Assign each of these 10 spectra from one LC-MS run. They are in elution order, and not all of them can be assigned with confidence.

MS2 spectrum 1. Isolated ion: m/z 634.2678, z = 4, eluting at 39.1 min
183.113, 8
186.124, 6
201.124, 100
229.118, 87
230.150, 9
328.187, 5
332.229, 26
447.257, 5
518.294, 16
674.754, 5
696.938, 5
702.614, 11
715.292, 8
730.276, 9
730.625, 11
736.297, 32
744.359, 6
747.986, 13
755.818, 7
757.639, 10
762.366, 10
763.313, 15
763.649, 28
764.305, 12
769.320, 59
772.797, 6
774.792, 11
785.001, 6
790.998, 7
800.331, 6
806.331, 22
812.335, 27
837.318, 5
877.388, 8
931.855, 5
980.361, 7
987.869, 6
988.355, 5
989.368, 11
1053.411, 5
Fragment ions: internal-GK = 186.12, a2 = 201.12, b2 = 229.12, internal-TK = 230.15, b3 = 328.19, y3 = 332.23, y4 = 447.26, y5 = 518.29, y19+++ = 702.61, y13-H2O++ = 730.28, y20+++ = 736.30, y7-H2O = 744.36, b14++ = 755.82, y7 = 762.37, y21+++ = 769.32, y14++ = 774.79, y22+++ = 812.34, y8 = 877.39, y17++ = 931.86, y18-H2O++ = 980.36, y18++ = 989.37, y19++ = 1053.41
Peptide: VEVTKDEGQAEATNM(+15.99)DEDADGKK with a calcium ion in place of two protons (+37.947 Da) (unlocalised)
Probability: 0.90
Measured neutral mass: 2533.042 Da

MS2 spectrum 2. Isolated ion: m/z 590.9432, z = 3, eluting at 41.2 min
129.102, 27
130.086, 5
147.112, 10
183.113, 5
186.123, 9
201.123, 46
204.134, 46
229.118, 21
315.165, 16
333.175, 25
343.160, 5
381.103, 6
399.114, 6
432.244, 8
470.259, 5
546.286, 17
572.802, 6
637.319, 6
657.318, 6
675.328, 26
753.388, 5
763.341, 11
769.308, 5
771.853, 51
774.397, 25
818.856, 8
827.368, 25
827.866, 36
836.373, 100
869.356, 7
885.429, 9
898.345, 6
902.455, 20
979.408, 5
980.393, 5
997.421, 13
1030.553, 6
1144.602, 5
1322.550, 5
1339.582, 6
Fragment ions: y1-H2O = 129.10, y1-NH3 = 130.09, y1 = 147.11, y2-H2O = 186.12, a2 = 201.12, y2 = 204.13, b2 = 229.12, y3-H2O = 315.17, y3 = 333.18, internal-VEN = 343.16, internal-EN(-17.03)GD = 399.11, y4 = 432.24, y5 = 546.29, y10++ = 572.80, y11++ = 637.32, y6-H2O = 657.32, y6 = 675.33, y14-NH3++ = 763.34, y14++ = 771.85, y7 = 774.40, y15-H2O++ = 827.37, y15-NH3++ = 827.87, y15++ = 836.37, b8 = 869.36, y8-NH3 = 885.43, y8 = 902.46, b9-H2O = 979.41, b9-NH3 = 980.39, b9 = 997.42, y9 = 1030.55, y10 = 1144.60, b12-NH3 = 1322.55, b12 = 1339.58
Peptide: VEN(-17.03)GDENKQVENVEGK
Probability: 0.60
Other candidates: none of these (0.40)
Measured neutral mass: 1769.808 Da

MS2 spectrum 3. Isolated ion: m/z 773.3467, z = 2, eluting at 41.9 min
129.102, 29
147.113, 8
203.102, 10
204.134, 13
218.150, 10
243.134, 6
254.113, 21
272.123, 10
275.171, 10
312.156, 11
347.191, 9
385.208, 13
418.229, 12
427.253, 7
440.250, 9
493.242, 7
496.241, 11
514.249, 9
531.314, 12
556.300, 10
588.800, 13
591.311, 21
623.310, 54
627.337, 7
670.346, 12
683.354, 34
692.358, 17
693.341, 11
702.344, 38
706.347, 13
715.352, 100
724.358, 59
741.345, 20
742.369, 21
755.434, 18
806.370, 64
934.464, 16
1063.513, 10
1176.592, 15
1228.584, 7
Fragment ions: y1-H2O = 129.10, y1 = 147.11, b2 = 203.10, y2 = 204.13, b3-H3PO4 = 272.12, y3 = 275.17, b4-H3PO4 = 385.21, y5 = 493.24, b5-H3PO4 = 514.25, y11++ = 588.80, y12-H3PO4++ = 623.31, prec-H3PO4++ = 724.36, prec-CH4SO++ = 741.35, y8-CH4SO = 742.37, y8 = 806.37, y9 = 934.46, y10 = 1063.51, y11 = 1176.59
Peptide: TTS(+79.97)LEKPSEAM(+15.99)AGK
Probability: 0.98
Elemental formula: C60H105N16O27PS
Share of listed intensity explained: 49%
Backbone bonds with an ion: 9 of 13
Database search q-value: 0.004
Measured neutral mass: 1544.679 Da
Order not shown by the fragments: P7-E9, A10-M11

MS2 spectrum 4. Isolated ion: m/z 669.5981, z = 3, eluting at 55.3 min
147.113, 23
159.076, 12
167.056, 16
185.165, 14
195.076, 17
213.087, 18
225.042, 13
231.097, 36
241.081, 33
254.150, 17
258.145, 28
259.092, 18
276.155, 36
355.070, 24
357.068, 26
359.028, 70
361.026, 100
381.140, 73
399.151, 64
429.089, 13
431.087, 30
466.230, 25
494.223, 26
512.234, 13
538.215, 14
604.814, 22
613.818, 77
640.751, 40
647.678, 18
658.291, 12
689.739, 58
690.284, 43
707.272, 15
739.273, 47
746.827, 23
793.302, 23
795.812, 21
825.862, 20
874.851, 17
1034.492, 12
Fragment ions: y1 = 147.11, internal-GT = 159.08, a2 = 231.10, b2-H2O = 241.08, y2-H2O = 258.15, b2 = 259.09, y2 = 276.16, b4-H2O = 399.15, b5-H2O = 512.23, y4 = 538.22, y11-H3PO4++ = 640.75, y11++ = 689.74, y12-H3PO4++ = 690.28, y12-CH4SO++ = 707.27, y12++ = 739.27, y13-H3PO4++ = 746.83, y7-H3PO4 = 793.30, y13++ = 795.81, y15-H3PO4++ = 825.86, y15++ = 874.85
Peptide: EEGTLVDEDKGT(+79.97)DM(+15.99)DEK
Probability: 0.95
Elemental formula: C76H124N19O40PS
Share of listed intensity explained: 48%
Backbone bonds with an ion: 7 of 16
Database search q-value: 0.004
Measured neutral mass: 2005.772 Da
Order not shown by the fragments: G3-T4, D7-D13, M14-D15

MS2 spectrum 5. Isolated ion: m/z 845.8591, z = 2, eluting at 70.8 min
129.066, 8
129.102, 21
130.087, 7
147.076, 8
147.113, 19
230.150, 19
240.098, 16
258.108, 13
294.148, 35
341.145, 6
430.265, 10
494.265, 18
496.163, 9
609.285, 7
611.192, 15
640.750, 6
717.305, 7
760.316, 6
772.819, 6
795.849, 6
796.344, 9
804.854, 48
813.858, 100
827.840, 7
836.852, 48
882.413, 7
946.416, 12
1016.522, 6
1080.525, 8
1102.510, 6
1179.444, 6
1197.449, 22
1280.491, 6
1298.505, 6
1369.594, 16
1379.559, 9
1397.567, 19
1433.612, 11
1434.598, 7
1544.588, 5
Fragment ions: y1-H2O = 129.10, y1-NH3 = 130.09, y1 = 147.11, y2-CH4SO = 230.15, b2-H2O = 240.10, b2 = 258.11, y2 = 294.15, b3-H2O = 341.15, y4-CH4SO = 430.27, y4 = 494.27, y5 = 609.29, y13++ = 717.31, y6 = 760.32, y14-NH3++ = 772.82, prec-CH4SO++ = 813.86, prec-H2O++ = 836.85, y8-CH4SO = 882.41, y8 = 946.42, y10 = 1102.51, b11-H2O = 1179.44, b11 = 1197.45, b12-H2O = 1280.49, b12 = 1298.51, b13-H2O = 1379.56, b13 = 1397.57, y13 = 1433.61, b14 = 1544.59
Peptide: EQTDDGVSVEDTVM(+15.99)K plus a sodium ion in place of a proton (+21.982 Da), site not determined
Probability: 0.90
Measured neutral mass: 1689.704 Da

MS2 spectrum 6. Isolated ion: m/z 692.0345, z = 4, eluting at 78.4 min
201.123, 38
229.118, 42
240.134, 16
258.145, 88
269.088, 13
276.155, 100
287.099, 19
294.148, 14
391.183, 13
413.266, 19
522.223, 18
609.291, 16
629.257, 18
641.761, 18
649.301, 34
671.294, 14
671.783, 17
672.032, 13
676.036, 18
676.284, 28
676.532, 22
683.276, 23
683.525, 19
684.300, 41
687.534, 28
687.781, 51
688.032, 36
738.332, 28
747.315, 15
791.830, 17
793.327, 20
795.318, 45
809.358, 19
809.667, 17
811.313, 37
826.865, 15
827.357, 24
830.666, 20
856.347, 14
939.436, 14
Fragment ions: y2-H2O = 258.15, b3-H2O = 269.09, y2 = 276.16, b3 = 287.10, y3 = 391.18, prec-CH4SO++++ = 676.04, prec-CH4SO++++ iso1 = 676.28, prec-CH4SO++++ iso2 = 676.53, prec-H2O++++ = 687.53, prec-NH3++++ = 687.78, prec-NH3++++ iso1 = 688.03, y13-NH3++ = 747.32, b15++ = 791.83, y21+++ = 793.33, y7 = 811.31, b23+++ = 830.67, b16++ = 856.35
Peptide: DGNTGDIKEEGTLVDEDKGTDM(+15.99)DEK with a calcium ion in place of two protons (+37.947 Da) (unlocalised)
Probability: 0.40
Other candidates: none of these (0.60)
Measured neutral mass: 2764.109 Da

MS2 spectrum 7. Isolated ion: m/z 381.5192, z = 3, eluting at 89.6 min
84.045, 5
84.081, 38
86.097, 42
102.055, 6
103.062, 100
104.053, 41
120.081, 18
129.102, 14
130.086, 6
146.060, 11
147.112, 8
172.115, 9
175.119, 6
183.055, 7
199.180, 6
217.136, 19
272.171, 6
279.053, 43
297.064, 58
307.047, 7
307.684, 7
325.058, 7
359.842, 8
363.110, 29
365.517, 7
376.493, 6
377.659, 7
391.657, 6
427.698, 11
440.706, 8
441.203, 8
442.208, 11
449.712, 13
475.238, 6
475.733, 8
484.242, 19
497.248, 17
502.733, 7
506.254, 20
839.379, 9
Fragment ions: E-H2O immonium = 84.05, K-NH3 immonium = 84.08, L/I immonium = 86.10, E immonium = 102.06, M immonium = 104.05, y1-H2O = 129.10, y1-NH3 = 130.09, y1 = 147.11, a2 = 217.14, y7-H2O++ = 440.71, y7-NH3++ = 441.20, y7++ = 449.71, y8-H2O++ = 497.25, y8++ = 506.25
Peptide: MIIQEELTK with a calcium ion in place of two protons (+37.947 Da); the site is not settled
Probability: 0.40
Other candidates: none of these (0.60)
Measured neutral mass: 1141.536 Da

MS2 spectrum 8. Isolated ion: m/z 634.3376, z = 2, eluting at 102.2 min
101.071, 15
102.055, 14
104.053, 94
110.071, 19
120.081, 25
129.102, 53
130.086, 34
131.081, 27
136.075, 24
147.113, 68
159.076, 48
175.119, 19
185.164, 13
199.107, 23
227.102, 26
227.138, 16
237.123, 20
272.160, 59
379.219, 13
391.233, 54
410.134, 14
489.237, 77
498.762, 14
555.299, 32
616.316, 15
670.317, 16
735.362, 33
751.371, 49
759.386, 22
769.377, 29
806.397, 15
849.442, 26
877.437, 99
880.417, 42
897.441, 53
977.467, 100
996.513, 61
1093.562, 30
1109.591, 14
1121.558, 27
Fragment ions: Q immonium = 101.07, F immonium = 120.08, y1-H2O = 129.10, y1-NH3 = 130.09, a2 = 131.08, y1 = 147.11, b2 = 159.08, b3 = 272.16, y3 = 391.23, y9++ = 498.76, y10++ = 555.30, y6 = 670.32, b7 = 735.36, y7-H2O = 751.37, y7 = 769.38, b8 = 806.40, a9 = 849.44, b9 = 877.44, y8-NH3 = 880.42, y8 = 897.44, y9 = 996.51, a11 = 1093.56, y10 = 1109.59, b11 = 1121.56
Peptide: SAIVQVDAAPFK, carrying a sodium ion in place of a proton (+21.982 Da) at an undetermined site
Probability: 0.90
Measured neutral mass: 1266.661 Da

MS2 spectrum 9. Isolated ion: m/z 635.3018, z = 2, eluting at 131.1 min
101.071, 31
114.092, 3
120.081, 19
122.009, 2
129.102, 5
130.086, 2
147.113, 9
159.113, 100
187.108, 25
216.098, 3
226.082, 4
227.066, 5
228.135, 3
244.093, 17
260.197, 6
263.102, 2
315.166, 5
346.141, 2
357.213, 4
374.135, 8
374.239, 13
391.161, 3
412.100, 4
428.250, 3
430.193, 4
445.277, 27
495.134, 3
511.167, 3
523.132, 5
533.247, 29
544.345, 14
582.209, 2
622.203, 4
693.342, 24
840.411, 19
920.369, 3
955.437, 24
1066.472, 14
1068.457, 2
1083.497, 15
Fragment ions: Q immonium = 101.07, F immonium = 120.08, y1-H2O = 129.10, y1-NH3 = 130.09, y1 = 147.11, a2 = 159.11, b2 = 187.11, internal-QD-CO = 216.10, internal-VQ = 228.14, internal-QD = 244.09, y2 = 260.20, internal-DF = 263.10, b3 = 315.17, y3-NH3 = 357.21, y3 = 374.24, internal-QDF = 391.16, internal-DFC[+45.9877] = 412.10, y4-NH3 = 428.25, b4 = 430.19, y4 = 445.28, internal-DFC[+45.9877]V = 511.17, y9-H2O++ = 533.25, y5 = 544.35, y6 = 693.34, y7 = 840.41, y8 = 955.44, y9-NH3 = 1066.47, y9 = 1083.50
Peptide: SVQDFC[+45.9877]VANLK
Probability: 0.90
Measured neutral mass: 1268.589 Da

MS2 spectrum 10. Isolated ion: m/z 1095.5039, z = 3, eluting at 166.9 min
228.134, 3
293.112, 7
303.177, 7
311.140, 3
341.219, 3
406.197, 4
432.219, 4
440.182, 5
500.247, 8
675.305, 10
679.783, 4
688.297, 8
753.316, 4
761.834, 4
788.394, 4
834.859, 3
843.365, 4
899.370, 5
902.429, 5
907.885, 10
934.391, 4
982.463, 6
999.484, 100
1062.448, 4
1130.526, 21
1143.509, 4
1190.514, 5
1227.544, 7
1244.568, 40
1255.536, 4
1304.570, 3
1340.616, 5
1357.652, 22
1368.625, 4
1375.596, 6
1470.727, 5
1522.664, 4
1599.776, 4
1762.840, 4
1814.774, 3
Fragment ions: internal-LN = 228.13, internal-YE = 293.11, y2 = 303.18, internal-FY = 311.14, internal-ILN = 341.22, internal-YEI = 406.20, y3 = 432.22, internal-FYE = 440.18, y8++ = 500.25, y5 = 675.31, b12-NH3++ = 679.78, b12++ = 688.30, b13-NH3++ = 753.32, b13++ = 761.83, y6 = 788.39, b14++ = 843.37, b15-NH3++ = 899.37, y7 = 902.43, b15++ = 907.89, b8 = 934.39, y8-NH3 = 982.46, y8 = 999.48, b9 = 1062.45, y9 = 1130.53, b19++ = 1143.51, b10 = 1190.51, y10-NH3 = 1227.54, y10 = 1244.57, y11-NH3 = 1340.62, y11 = 1357.65, b12 = 1375.60, y12 = 1470.73, b13 = 1522.66, y13 = 1599.78, y14 = 1762.84, b15 = 1814.77
Peptide: ADNNFN(+0.98)KEQQNAFYEILNMPNLNEEQR
Probability: 0.30
Other candidates: ADNN(+0.98)FNKEQQNAFYEILNMPNLNEEQR (0.30); ADN(+0.98)NFNKEQQNAFYEILNMPNLNEEQR (0.30)
The peaks do not settle the modification site.
Measured neutral mass: 3283.490 Da

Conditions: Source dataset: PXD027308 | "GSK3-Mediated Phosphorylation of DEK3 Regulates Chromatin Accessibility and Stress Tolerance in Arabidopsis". Taxon: Arabidopsis thaliana. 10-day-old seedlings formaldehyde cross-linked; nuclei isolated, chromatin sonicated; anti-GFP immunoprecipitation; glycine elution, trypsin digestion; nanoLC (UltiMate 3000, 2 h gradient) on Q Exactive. Proteins were proteolysed with trypsin. Fragment spectra were generated by HCD and measured on Q Exactive.